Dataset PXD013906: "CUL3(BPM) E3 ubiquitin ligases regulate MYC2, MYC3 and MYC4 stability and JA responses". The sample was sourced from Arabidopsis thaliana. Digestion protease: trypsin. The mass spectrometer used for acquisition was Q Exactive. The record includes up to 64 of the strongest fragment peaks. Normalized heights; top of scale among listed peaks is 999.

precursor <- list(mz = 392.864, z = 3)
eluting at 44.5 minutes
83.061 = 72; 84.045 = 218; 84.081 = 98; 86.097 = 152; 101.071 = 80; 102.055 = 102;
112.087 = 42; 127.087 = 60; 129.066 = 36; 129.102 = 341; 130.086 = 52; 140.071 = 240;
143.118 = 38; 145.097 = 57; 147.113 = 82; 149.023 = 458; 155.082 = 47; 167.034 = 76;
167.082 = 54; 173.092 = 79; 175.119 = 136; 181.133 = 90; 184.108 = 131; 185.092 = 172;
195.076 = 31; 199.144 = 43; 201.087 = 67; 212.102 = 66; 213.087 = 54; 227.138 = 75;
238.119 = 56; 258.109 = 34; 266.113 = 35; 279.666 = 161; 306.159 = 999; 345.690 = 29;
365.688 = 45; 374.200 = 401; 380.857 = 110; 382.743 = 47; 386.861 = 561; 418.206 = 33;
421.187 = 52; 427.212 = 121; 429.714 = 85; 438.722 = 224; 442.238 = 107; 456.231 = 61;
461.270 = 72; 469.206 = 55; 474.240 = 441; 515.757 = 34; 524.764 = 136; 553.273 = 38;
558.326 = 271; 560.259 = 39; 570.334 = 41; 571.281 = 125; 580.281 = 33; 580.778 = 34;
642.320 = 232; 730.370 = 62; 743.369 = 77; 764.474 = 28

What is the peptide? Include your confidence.
QTAEGLRDMR
Assignment confidence: 99%

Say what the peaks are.
84.045 immonium E-H2O, 86.097 immonium L/I, 101.071 a1, 102.055 immonium E, 112.087 immonium R-NH3, 145.097 internal-TA-CO, 155.082 internal-TA-H2O, 173.092 internal-TA, 175.119 y1, 201.087 internal-AE, 212.102 b2-H2O, 213.087 b2-NH3, 258.109 internal-AEG, 306.159 y2, 345.690 y5²⁺, 365.688 y6-NH3²⁺, 374.200 y6²⁺, 386.861 parent-H2O³⁺, 421.187 y3, 427.212 b8-H2O²⁺, 429.714 y7-H2O²⁺, 438.722 y7²⁺, 442.238 internal-GLRD, 469.206 b5-H2O, 474.240 y8²⁺, 515.757 y9-H2O²⁺, 524.764 y9²⁺, 560.259 y4-NH3, 730.370 y6-NH3

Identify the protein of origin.
Photosynthetic NDH subunit of lumenal location 2, chloroplastic (PNSL2, Q9XI73), residues 95 to 104.